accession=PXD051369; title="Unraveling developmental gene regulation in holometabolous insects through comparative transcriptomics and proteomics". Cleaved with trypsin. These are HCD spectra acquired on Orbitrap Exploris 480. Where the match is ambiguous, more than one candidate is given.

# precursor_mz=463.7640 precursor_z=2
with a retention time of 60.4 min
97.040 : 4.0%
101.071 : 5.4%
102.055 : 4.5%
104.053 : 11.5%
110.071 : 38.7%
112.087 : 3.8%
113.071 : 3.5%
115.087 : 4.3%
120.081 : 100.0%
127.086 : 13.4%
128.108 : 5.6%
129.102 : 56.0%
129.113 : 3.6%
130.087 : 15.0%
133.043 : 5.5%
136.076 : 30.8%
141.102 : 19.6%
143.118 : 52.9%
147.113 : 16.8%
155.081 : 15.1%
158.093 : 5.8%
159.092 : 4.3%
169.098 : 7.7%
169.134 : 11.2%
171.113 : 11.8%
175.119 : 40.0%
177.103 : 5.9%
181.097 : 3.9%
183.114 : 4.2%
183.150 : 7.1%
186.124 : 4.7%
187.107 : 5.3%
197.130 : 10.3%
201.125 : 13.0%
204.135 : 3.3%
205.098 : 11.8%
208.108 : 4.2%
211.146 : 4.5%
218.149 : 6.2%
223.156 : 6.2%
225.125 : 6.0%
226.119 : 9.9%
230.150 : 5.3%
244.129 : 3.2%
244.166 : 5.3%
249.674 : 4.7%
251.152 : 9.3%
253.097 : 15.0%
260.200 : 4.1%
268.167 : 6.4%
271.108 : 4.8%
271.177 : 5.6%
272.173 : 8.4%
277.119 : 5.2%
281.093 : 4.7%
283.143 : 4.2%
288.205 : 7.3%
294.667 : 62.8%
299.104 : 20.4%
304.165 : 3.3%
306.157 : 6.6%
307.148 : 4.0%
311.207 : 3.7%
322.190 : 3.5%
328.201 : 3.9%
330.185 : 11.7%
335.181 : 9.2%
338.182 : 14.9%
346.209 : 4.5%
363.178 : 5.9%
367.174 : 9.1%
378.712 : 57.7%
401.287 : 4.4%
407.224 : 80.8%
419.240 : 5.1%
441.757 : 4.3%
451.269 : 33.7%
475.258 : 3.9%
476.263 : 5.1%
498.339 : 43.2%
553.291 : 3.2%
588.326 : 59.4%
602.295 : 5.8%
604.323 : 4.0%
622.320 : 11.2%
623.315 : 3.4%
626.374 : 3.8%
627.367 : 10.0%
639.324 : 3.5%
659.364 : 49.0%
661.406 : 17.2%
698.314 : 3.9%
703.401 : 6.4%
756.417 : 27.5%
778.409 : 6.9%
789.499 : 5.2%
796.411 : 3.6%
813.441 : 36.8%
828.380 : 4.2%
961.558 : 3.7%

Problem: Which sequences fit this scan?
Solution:
1) LGPAHLYR (confidence 99%)

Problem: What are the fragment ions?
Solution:
H immonium: 110.071
R-NH3 immonium: 112.087
int. GP-CO: 127.086
R immonium: 129.113
Y immonium: 136.076
int. PA-CO: 141.102
a2: 143.118
int. GP: 155.081
y1-NH3: 158.093
int. PA: 169.098
b2: 171.113
y1: 175.119
int. HL-CO: 223.156
int. GPA: 226.119
int. HL: 251.152
b3: 268.167
y4++: 294.667
int. PAH: 306.157
int. AHL: 322.190
y5++: 330.185
y2: 338.182
int. GPAH: 363.178
y6++: 378.712
y7++: 407.224
int. PAHL: 419.240
y3: 451.269
b5: 476.263
y4: 588.326
y5: 659.364
y6: 756.417
y7-NH3: 796.411
y7: 813.441

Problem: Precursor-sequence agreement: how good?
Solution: Error in ppm: +0.1 (calculated m/z 463.7640).